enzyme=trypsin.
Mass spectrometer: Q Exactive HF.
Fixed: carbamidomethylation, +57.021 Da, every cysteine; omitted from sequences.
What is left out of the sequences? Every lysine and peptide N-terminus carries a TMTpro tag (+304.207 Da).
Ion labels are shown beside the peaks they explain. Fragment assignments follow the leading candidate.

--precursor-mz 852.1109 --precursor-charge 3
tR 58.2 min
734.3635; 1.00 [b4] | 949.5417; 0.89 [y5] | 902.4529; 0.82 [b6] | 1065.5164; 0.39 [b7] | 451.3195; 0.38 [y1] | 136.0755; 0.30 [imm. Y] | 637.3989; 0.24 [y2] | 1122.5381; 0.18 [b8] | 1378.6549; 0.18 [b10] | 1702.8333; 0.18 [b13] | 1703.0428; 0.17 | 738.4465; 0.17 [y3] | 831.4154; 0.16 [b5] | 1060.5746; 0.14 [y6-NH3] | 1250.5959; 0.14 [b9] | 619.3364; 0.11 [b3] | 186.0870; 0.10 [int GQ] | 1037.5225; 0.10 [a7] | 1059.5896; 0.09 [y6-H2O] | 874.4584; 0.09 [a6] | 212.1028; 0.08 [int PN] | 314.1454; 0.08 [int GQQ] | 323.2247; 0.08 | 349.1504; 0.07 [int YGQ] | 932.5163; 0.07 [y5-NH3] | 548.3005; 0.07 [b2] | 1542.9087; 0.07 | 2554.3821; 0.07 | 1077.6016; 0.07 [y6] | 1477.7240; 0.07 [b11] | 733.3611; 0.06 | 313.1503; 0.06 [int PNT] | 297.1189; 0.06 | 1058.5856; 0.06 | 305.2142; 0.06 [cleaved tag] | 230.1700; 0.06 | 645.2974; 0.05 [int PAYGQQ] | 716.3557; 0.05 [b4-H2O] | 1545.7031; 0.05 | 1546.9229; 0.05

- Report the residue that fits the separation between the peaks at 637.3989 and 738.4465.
  The peaks are 101.0476 apart, matching threonine (T) with residue mass 101.0477.

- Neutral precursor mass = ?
  Neutral mass: 2553.311 Da; formula: (m/z − 1.00728) × 3.

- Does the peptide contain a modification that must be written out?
  Modifications to report: none.

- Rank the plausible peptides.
  NEADPAYGQQVQPNTWK
Confidence in the match: firm, 99%

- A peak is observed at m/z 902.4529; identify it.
  The annotation at m/z 902.4529 is b6, which stands for the first 6 residues (NEADPA), charge 1+.

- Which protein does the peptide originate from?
  Lipoma-preferred partner homolog (Lpp, Q5XI07), residues 308 to 324.

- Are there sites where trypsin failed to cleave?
  No site was missed.

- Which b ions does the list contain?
  b2, b3, b4, b5, b6, b7, b8, b9, b10, b11 and b13.